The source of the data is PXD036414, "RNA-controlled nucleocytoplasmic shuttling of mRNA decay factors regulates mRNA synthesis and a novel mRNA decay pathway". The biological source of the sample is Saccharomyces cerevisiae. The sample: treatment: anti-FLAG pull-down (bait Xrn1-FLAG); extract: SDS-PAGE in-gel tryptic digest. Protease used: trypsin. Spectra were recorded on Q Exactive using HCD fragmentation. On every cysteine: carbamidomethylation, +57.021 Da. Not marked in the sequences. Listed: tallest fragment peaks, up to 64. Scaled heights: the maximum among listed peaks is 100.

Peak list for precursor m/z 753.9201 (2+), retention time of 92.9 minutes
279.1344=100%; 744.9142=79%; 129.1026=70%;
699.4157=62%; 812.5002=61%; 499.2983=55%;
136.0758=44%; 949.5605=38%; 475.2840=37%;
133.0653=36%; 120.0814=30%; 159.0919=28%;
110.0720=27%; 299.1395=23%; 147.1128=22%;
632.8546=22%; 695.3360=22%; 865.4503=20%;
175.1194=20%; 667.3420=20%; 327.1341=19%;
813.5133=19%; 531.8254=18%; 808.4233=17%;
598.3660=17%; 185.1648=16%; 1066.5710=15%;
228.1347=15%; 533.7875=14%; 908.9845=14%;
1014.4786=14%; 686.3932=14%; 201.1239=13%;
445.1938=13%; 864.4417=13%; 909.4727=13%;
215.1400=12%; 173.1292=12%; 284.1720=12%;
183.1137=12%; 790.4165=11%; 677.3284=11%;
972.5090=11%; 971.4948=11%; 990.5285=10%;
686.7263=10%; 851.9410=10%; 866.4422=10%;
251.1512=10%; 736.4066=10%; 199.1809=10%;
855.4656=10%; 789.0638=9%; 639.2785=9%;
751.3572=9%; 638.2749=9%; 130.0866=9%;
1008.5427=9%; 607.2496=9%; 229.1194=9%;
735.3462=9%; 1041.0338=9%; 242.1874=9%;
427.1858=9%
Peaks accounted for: 110.0720 [imm(H)] | 173.1292 [int(LS-28)] | 175.1194 [y1] | 183.1137 [int(LS-18)] | 201.1239 [int(LS)] | 215.1400 [a2] | 228.1347 [int(NL)] | 229.1194 [int(DL)] | 251.1512 [int(LH)] | 427.1858 [b4-18] | 445.1938 [b4] | 475.2840 [y8^2+] | 499.2983 [y4] | 531.8254 [y9^2+] | 598.3660 [y5] | 632.8546 [y11^2+] | 667.3420 [a6] | 677.3284 [b6-18] | 695.3360 [b6] | 699.4157 [y6] | 744.9142 [parent-18^2+] | 790.4165 [b7-18] | 808.4233 [b7] | 812.5002 [y7] | 909.4727 [b8] | 949.5605 [y8] | 990.5285 [b9-18] | 1008.5427 [b9]
Best candidate: ELSDLHLTVPNLR
Assignment confidence: confident, 99%
Mods: none
Theoretical neutral mass: 1505.8202 Da
Precursor error: +3.6 ppm
Share of listed intensity explained: 49%
Backbone bonds with an ion: 8 of 12
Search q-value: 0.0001
Measured neutral mass: 1505.826 Da
Residues the ladder does not order: E1-L2, S3-D4, P10-L12